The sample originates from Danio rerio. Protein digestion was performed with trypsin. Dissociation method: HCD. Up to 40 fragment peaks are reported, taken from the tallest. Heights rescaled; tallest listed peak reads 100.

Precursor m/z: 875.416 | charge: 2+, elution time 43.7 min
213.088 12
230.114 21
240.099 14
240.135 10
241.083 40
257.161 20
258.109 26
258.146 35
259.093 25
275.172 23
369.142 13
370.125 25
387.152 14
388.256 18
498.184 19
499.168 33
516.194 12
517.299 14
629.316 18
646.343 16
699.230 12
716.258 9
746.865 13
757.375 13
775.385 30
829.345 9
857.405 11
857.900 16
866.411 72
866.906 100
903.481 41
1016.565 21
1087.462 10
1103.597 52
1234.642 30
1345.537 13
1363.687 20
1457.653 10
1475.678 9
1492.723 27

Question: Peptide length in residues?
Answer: The peptide has 14 residues.

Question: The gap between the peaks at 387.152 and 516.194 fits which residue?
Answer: With a residue mass of 129.043, glutamate (E) matches the gap of 129.042.

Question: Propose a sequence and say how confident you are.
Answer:
1) QEEEMSLKEEELQK [confident]

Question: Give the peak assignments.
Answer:
m/z 230.114: a2
m/z 240.099: b2-H2O
m/z 241.083: b2-NH3
m/z 257.161: y2-H2O
m/z 258.109: b2
m/z 258.146: y2-NH3
m/z 259.093: int. EE
m/z 275.172: y2
m/z 369.142: b3-H2O
m/z 370.125: b3-NH3
m/z 387.152: b3
m/z 388.256: y3
m/z 498.184: b4-H2O
m/z 499.168: b4-NH3
m/z 516.194: b4
m/z 517.299: y4
m/z 629.316: y5-NH3
m/z 646.343: y5
m/z 716.258: b6-H2O
m/z 746.865: y12++
m/z 757.375: y6-H2O
m/z 775.385: y6
m/z 829.345: b7-H2O
m/z 866.411: precursor-H2O++
m/z 866.906: precursor-NH3++
m/z 903.481: y7
m/z 1016.565: y8
m/z 1087.462: b9-NH3
m/z 1103.597: y9
m/z 1234.642: y10
m/z 1363.687: y11
m/z 1457.653: b12-H2O
m/z 1492.723: y12